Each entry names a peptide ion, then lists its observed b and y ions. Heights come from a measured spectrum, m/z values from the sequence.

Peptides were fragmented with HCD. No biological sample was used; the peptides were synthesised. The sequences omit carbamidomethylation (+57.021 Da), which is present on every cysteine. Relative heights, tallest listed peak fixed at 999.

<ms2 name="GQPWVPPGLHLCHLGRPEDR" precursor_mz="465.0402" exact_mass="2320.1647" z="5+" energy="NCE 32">
<mz>175.12 186.09 290.15 365.19 418.21 421.73 463.90 490.26 501.59 516.24 520.60 535.28 552.95 568.29 570.27 585.30 618.32 626.81 695.34 751.89 780.40 825.42 828.92 877.45</mz>
<intensity>265 270 123 63 34 95 270 77 48 78 170 12 999 12 224 929 32 311 220 45 166 11 398 90</intensity>
<label>"y1" "b2" "y2" "y6^2" "y10^3" "y7^2" "y11^3" "y8^2" "y12^3" "y4" "y13^3" "b10^2" "y14^3" "b5" "y9^2" "y15^3" "y16^3" "y10^2" "y11^2" "y12^2" "y13^2" "b15^2" "y14^2" "y15^2"</label>
</ms2>

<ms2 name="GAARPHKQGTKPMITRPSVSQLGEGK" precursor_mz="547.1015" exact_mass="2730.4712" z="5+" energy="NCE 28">
<mz>129.07 147.11 204.13 252.14 295.66 333.18 356.20 359.71 378.22 390.20 410.57 423.74 454.25 491.94 502.77 503.28 533.96 566.82 577.66 579.32 590.32 629.34 629.84 631.34 639.02 672.03 672.04 686.38 701.05 714.73 743.74 751.90 781.43 800.43 800.44</mz>
<intensity>58 139 711 57 85 37 68 705 264 474 105 203 170 141 157 448 887 999 46 38 573 136 282 70 81 470 470 540 286 125 757 256 193 499 499</intensity>
<label>"b2" "y1" "y2" "y5^2" "b6^2" "y3" "b4" "b7^2" "b11^3" "y4" "b12^3" "b8^2" "b13^3" "b14^3" "b10^2" "y5" "y15^3" "b11^2" "b16^3" "y11^2" "b6" "y18^3" "y12^2" "y6" "b18^3" "y19^3" "b19^3" "y13^2" "b20^3" "y20^3" "b21^3" "y14^2" "b22^3" "y15^2" "b23^3"</label>
</ms2>

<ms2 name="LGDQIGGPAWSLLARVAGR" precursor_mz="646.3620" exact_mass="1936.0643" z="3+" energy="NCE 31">
<mz>171.11 175.12 286.14 414.20 471.80 527.28 564.84 600.35 648.88 677.39 705.90 762.44 817.95 826.47 883.99 912.50</mz>
<intensity>38 40 53 129 13 52 26 16 99 159 999 303 33 49 20 87</intensity>
<label>"b2" "y1" "b3" "b4" "y9^2" "b5" "y10^2" "y11^2" "y12^2" "y13^2" "y14^2" "y15^2" "b16^2" "y16^2" "y17^2" "y18^2"</label>
</ms2>

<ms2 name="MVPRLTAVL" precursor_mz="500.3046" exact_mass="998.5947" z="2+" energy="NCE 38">
<mz>132.10 231.12 231.17 385.25 484.27 597.35 672.44 698.40 769.49 868.51</mz>
<intensity>228 96 52 6 34 12 10 78 999 95</intensity>
<label>"y1" "b2" "y2" "y7^2" "b4" "b5" "y6" "b6" "y7" "b8"</label>
</ms2>

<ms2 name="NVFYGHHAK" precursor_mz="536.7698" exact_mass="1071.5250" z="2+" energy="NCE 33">
<mz>147.11 214.12 355.21 361.19 430.21 492.27 549.29 712.35 859.42</mz>
<intensity>163 474 279 156 167 110 343 533 999</intensity>
<label>"y1" "b2" "y3" "b3" "y7^2" "y4" "y5" "y6" "y7"</label>
</ms2>

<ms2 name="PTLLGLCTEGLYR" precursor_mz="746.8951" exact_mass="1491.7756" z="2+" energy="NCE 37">
<mz>175.12 199.11 312.19 338.18 425.28 482.30 508.29 637.33 738.38 898.41 1011.49 1068.51 1181.60 1294.68 1395.73</mz>
<intensity>206 460 339 49 14 18 270 78 143 385 177 999 435 172 77</intensity>
<label>"y1" "b2" "b3" "y2" "b4" "b5" "y4" "y5" "y6" "y7" "y8" "y9" "y10" "y11" "y12"</label>
</ms2>

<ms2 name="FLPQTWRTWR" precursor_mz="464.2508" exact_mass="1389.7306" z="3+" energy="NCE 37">
<mz>175.12 261.16 309.68 361.20 402.72 453.24 462.25 517.27 565.80 618.35 622.34 804.43 905.47 929.50 1033.53</mz>
<intensity>192 37 10 39 32 134 77 253 999 9 37 6 14 19 9</intensity>
<label>"y1" "b2" "y4^2" "y2" "y5^2" "y6^2" "y3" "y7^2" "y8^2" "y4" "y9^2" "y5" "y6" "b7" "y7"</label>
</ms2>

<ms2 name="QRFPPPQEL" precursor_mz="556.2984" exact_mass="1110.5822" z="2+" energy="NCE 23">
<mz>132.10 261.14 265.15 285.17 313.67 362.20 426.23 432.24 486.26 490.75 529.29 583.31 626.34 680.36 827.43 851.45 980.49</mz>
<intensity>67 236 91 82 214 168 436 309 154 999 220 270 136 269 74 704 113</intensity>
<label>"y1" "y2" "b4^2" "b2" "b5^2" "b6^2" "b7^2" "b3" "y4" "b8^2" "b4" "y5" "b5" "y6" "y7" "b7" "b8"</label>
</ms2>